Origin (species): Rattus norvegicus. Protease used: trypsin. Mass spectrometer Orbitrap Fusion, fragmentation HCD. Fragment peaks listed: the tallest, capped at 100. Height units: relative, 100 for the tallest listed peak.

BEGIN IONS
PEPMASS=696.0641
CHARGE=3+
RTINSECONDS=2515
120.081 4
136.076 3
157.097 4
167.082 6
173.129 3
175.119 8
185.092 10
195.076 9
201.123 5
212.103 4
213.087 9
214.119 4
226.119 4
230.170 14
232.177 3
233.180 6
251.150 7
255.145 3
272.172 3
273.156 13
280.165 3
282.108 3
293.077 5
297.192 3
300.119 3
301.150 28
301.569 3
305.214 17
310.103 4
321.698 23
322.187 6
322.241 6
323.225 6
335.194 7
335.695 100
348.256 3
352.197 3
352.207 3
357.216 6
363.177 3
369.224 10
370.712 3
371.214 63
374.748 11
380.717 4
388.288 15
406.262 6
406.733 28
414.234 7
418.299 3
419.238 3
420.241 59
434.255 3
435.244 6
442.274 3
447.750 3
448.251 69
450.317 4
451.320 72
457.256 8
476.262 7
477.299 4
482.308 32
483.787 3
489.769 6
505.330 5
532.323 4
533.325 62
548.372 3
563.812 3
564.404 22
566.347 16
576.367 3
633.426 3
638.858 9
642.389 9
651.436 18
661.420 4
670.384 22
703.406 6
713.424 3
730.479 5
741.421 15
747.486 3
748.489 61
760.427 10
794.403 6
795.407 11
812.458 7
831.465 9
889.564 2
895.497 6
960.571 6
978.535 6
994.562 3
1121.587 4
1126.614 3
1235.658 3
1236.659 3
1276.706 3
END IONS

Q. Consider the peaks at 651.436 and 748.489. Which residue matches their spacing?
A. Subtraction gives 97.053, which matches the residue mass of proline (P) (97.053).

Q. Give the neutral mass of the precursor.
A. Evaluating 3 × (m/z − 1.00728) gives 2085.170 Da.

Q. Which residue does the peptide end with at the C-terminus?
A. Residue: lysine (K).

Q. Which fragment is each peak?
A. b3^2+ = 335.70 | y1 = 451.32 | b6-18^2+ = 448.25 | b4^2+ = 371.21 | b2 = 533.33 | y4 = 748.49 | b1 = 420.24 | b5^2+ = 406.73 | y2 = 564.40 | b3 = 670.38 | y3 = 651.44 | tag ion = 305.21 | b4 = 741.42 | y4^2+ = 374.75 | int. PS = 185.09 | a3 = 642.39 | int. PD = 213.09 | b6^2+ = 457.26 | int. LH = 251.15 | b5 = 812.46 | int. PS-18 = 167.08 | int. LHA = 322.19 | y6 = 960.57 | b6-18 = 895.50 | a2 = 505.33 | int. TV = 201.12 | y4-18 = 730.48 | int. NP = 212.10 | int. PS-28 = 157.10 | int. VN = 214.12 | int. TV-28 = 173.13 | b7-18 = 994.56 | b8 = 1126.61 | y3-18 = 633.43 | a4 = 713.42 | int. DPS = 300.12 | b8^2+ = 563.81 | int. DPS-18 = 282.11

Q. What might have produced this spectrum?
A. [+304.2071]-DLHAATVNPDPSLK[+304.2071] - 99%

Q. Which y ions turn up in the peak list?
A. y1, y2, y3, y4 and y6.